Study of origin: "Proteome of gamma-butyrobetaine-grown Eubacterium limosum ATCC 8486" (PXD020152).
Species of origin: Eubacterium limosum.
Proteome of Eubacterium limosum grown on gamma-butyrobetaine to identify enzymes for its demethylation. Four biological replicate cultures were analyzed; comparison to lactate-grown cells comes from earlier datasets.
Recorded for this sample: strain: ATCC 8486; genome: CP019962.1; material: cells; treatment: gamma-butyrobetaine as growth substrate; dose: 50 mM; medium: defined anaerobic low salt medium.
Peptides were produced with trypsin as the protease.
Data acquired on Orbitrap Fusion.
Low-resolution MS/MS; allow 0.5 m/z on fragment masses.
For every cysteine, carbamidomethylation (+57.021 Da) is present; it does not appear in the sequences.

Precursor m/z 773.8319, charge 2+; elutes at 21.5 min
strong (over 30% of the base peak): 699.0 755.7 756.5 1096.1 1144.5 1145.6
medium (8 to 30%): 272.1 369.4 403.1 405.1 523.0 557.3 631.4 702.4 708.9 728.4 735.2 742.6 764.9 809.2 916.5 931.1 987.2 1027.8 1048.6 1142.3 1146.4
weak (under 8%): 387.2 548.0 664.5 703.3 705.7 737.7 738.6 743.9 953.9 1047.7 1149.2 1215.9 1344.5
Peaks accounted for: y3 +EEK = 405.1 | y5 +PE = 631.4 | y6 +A = 702.4 | y9 +SEE = 1047.7 | y10 +P = 1144.5 | y12 +EA = 1344.5 | b4 = 403.1 | b9 = 916.5 | b11 +PE = 1142.3 | y3-H2O = 387.2 | parent-H2O++ = 764.9 | y10 isotope = 1145.6
ID: MAEAPSEEAPEEEK - 99%
Modified residues: none; Mass error: -0.8 ppm; Share of listed intensity explained: 45%; Precursor neutral mass: 1545.649 Da